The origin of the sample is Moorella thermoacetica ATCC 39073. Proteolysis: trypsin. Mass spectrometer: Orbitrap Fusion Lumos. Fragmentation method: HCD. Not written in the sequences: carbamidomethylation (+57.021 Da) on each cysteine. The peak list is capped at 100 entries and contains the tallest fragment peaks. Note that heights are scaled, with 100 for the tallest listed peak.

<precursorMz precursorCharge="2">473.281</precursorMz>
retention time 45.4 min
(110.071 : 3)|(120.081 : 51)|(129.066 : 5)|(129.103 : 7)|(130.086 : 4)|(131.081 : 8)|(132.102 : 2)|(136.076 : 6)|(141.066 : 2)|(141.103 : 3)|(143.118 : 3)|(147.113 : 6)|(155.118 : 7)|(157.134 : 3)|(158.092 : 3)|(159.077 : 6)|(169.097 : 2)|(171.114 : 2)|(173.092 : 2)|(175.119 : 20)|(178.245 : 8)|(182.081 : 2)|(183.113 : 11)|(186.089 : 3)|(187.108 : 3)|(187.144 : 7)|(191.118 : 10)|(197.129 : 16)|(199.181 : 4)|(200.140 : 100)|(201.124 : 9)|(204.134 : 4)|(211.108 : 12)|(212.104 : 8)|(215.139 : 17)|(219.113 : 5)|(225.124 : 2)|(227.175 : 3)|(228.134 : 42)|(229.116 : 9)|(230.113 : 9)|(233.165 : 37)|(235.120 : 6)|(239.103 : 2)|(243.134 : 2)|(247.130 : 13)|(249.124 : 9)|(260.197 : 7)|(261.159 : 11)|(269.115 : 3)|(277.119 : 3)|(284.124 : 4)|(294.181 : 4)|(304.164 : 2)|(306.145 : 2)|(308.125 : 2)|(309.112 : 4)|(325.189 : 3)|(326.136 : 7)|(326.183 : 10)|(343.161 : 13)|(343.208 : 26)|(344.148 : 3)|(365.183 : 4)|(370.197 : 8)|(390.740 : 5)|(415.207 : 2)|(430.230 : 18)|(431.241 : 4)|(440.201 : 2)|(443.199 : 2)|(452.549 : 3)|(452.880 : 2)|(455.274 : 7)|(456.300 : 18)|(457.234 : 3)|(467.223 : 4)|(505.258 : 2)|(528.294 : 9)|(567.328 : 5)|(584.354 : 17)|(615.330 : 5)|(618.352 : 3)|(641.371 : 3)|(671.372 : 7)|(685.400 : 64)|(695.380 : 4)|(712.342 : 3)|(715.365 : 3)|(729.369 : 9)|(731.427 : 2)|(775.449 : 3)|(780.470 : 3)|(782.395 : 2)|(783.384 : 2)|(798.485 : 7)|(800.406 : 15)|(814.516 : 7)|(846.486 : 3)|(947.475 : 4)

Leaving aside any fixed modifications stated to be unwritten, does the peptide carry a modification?
No, none.

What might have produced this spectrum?
FLTQLPAR
Confidence in the match: high

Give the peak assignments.
imm. F 120.081, y1-NH3 158.092, y1 175.119, a2 233.165, b2 261.159, y3-NH3 326.183, y3 343.208, y7-H2O++ 390.740, y4 456.300, y5-NH3 567.328, y5 584.354, y6 685.400, y7-H2O 780.470, y7 798.485
Likely co-fragmented peptide: EIASAFANSPHFK (3+), giving y1 147.113, b2 243.134, y2 294.181, y3 431.241, y4 528.294, y5 615.330, y6 729.369, y7 800.406, y8 947.475